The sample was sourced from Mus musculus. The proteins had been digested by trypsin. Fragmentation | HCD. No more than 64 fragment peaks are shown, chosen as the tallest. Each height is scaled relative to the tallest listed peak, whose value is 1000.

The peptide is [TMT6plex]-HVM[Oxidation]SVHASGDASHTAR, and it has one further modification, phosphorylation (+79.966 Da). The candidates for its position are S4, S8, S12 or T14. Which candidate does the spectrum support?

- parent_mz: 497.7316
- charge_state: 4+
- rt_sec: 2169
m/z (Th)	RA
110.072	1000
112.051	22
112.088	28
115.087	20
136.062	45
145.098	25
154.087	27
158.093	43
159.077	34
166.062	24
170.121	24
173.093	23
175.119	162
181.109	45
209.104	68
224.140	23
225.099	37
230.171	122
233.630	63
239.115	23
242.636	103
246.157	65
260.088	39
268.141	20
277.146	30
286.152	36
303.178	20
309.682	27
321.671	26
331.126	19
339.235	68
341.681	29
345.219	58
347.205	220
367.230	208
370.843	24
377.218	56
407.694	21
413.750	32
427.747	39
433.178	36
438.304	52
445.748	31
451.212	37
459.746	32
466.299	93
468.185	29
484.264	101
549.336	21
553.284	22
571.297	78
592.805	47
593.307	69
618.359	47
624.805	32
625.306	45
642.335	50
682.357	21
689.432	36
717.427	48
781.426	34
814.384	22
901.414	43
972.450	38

Agreement with y(9)++ at 451.212, y(9) at 901.414 and y(10) at 972.450 is found for S4 but not for S8. Checked against y(5) at 571.297, y(6) at 642.335 and y(9) at 901.414: S4 fits, no fit for S12. Evidence: y(4)++ at 242.636, y(3) at 347.205 and y(4) at 484.264. Fits S4. Does not fit T14. The peptide is [TMT6plex]-HVM[Oxidation]S[Phospho]VHASGDASHTAR, with the modification on S4.

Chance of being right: 99%
Peak assignments: {"110.07": "immonium H", "347.21": "y(3)", "367.23": "b(1)", "175.12": "y(1)", "230.17": "intact tag", "242.64": "y(4)++", "484.26": "y(4)", "466.30": "b(2)", "571.30": "y(5)", "209.10": "HA internal", "339.24": "a(1)", "246.16": "y(2)", "233.63": "y(4)-H2O++", "438.30": "a(2)", "642.34": "y(6)", "181.11": "HA-CO internal", "625.31": "y(6)-NH3", "901.41": "y(9)", "158.09": "y(1)-NH3", "260.09": "SGD internal", "972.45": "y(10)", "225.10": "SH internal", "451.21": "y(9)++", "286.15": "y(5)++", "781.43": "b(5)-H3PO4", "159.08": "AS internal", "459.75": "b(6)-H3PO4++", "624.81": "b(10)-H3PO4++", "277.15": "y(5)-H2O++", "341.68": "b(4)-H3PO4++", "112.09": "immonium R-NH3", "321.67": "y(6)++", "145.10": "TA-CO internal", "239.12": "HT internal", "173.09": "TA internal", "814.38": "y(8)", "553.28": "y(5)-H2O", "407.69": "y(8)++", "682.36": "b(4)-H3PO4", "549.34": "b(3)-CH4SO", "331.13": "ASGD internal"}